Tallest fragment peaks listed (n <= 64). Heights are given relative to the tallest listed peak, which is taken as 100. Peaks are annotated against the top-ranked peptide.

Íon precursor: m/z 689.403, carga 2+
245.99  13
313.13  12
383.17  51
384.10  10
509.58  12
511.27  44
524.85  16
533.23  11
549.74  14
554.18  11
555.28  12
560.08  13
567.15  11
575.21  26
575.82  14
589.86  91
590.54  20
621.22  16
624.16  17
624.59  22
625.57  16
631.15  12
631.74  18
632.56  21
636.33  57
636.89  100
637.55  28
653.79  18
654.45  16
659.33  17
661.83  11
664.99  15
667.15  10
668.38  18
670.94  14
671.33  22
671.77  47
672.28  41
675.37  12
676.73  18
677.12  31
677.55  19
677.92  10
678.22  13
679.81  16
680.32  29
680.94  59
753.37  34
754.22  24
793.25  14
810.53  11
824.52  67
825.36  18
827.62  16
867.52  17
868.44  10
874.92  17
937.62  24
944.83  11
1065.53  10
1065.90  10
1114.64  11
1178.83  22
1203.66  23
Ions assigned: 245.99 = y2+, 383.17 = y3+, 511.27 = y4+, 624.59 = y5+, 753.37 = y6+, 824.52 = y7+, 937.62 = y8+, 1065.53 = y9+, 1178.83 = y10+, 589.86 = y10++, 313.13 = b3+, 554.18 = b5+, 867.52 = b8+, 1203.66 = b11+, 1114.64 = b10-H2O+, 680.32 = prec-H2O++, 384.10 = y3+ M+1, 825.36 = y7+ M+1, 868.44 = b8+ M+1
Peptide matches:
1. AQLQLAEIKHAR	99%
PTMs: none | Chemical formula: C60H104N20O17 | Calculated monoisotopic mass: 1376.7888 Da | Bonds covered: 10 of 11 | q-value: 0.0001 | Order not shown by the fragments: A1-Q2

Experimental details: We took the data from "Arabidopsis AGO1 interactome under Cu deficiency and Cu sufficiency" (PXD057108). Taxon: Arabidopsis thaliana. Sample details: strain: Col-0; material: seedlings; time: 12 days growth; extract: Strep-Tactin affinity purification of TST-AGO1 complexes. Proteins were subjected to digestion with trypsin. Acquisition: CID on Orbitrap Fusion. MS2 resolution: low (0.5 m/z tolerance).